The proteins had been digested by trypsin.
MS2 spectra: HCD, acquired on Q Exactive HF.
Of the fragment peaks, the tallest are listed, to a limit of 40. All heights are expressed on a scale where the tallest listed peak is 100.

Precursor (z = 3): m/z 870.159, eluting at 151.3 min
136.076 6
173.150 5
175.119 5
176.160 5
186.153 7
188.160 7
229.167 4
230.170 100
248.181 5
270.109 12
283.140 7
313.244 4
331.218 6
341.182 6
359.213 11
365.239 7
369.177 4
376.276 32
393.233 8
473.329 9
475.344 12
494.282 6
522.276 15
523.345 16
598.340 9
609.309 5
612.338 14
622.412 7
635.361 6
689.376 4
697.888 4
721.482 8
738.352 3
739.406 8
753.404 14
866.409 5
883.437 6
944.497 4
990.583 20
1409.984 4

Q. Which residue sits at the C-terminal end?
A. That is lysine (K).

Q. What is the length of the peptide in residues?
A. The peptide has 17 residues.

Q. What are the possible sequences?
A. (+229.16)-YESEQK(+229.16)PGQIPGDVVFK(+229.16) (confidence 0.99)

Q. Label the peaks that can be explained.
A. 136.076 = imm Y | 230.170 = cleaved tag | 270.109 = int(PGD) | 283.140 = int(PGQ) | 365.239 = a1+ | 369.177 = int(PGDV) | 376.276 = y1+ | 393.233 = b1+ | 494.282 = a2+ | 522.276 = b2+ | 523.345 = y2+ | 609.309 = b3+ | 612.338 = b6++ | 622.412 = y3+ | 689.376 = b8++ | 721.482 = y4+ | 738.352 = b4+ | 753.404 = b9++ | 866.409 = b5+ | 944.497 = b13++ | 990.583 = y7+

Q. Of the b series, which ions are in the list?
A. b1, b2, b3, b4, b5, b6, b8, b9 and b13.

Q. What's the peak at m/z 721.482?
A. The ion observed at m/z 721.482 is y4+. It represents the last 4 residues (VVFK), charge 1+.

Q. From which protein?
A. J domain-containing protein (EMIHUDRAFT_467532, R1F7I5), residues 268 to 284.

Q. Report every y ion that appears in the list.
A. y1, y2, y3, y4 and y7.